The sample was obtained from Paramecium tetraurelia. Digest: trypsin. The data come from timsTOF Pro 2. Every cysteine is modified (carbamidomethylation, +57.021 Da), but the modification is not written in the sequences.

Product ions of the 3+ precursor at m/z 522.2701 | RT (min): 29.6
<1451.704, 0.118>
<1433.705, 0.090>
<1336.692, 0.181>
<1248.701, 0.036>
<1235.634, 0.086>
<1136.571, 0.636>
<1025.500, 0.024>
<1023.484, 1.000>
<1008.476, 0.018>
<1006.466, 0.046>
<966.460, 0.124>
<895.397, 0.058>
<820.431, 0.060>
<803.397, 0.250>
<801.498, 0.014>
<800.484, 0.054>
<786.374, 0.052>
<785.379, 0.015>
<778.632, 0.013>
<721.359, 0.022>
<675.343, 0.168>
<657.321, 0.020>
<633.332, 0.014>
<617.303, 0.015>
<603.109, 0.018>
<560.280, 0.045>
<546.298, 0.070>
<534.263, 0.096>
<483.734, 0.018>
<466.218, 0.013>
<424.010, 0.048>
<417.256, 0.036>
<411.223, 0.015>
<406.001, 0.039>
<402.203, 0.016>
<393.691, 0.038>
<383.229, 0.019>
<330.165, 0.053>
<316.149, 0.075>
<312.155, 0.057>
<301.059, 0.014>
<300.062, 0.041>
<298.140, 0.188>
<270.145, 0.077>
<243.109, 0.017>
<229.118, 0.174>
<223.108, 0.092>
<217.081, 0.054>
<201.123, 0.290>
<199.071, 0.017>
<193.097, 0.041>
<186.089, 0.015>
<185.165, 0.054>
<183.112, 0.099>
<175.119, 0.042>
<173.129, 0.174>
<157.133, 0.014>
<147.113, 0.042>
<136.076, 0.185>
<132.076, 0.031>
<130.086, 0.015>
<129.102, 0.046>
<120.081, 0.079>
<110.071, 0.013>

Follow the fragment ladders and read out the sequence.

Since the precursor at m/z 522.2701 has charge 3+, its neutral mass is 1563.788 Da.

y series read C-terminus first; origin at water plus a proton (19.018):
y1 147.113: +128.095 = K
y3 417.256: +270.143 = a gap consistent with N + R
y4 546.298: +129.042 = E
y5 675.343: +129.045 = E
y6 803.397: +128.054 = Q
y7 966.460: +163.063 = Y
y8 1023.484: +57.024 = G
y9 1136.571: +113.087 = L/I
y10 1235.634: +99.063 = V
y11 1336.692: +101.058 = T
y12 1451.704: +115.012 = D
From the final y ion to the full peptide (MH+): 113.09 = L/I

Starting from a proton (1.007), the b series reads from the N-terminus:
b2 229.118: +228.111 = a gap consistent with D + L/I, or E + V, or M + P
b3 330.165: +101.047 = T

Reading, N- to C-terminus: LDTVLGYQEE(270.143 Da)K (unresolved stretches are given as masses). Any L could be I.

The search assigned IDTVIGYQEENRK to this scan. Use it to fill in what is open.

The gap of 270.143 is NR, calculated 270.144.
The whole peptide comes to 1563.789 Da, against 1563.788 measured.

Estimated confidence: confident, 99%
Ions assigned:
129.102: y1-H2O
130.086: y1-NH3
136.076: Y immonium
147.113: y1
199.071: int. DT-H2O
201.123: a2
217.081: int. DT
229.118: b2
298.140: int. DTV-H2O
312.155: b3-H2O
316.149: int. DTV
330.165: b3
393.691: y6-NH3²⁺
402.203: y6²⁺
411.223: b4-H2O
417.256: y3
483.734: y7²⁺
546.298: y4
675.343: y5
786.374: y6-NH3
803.397: y6
966.460: y7
1006.466: y8-NH3
1023.484: y8
1136.571: y9
1235.634: y10
1336.692: y11
1433.705: y12-H2O
1451.704: y12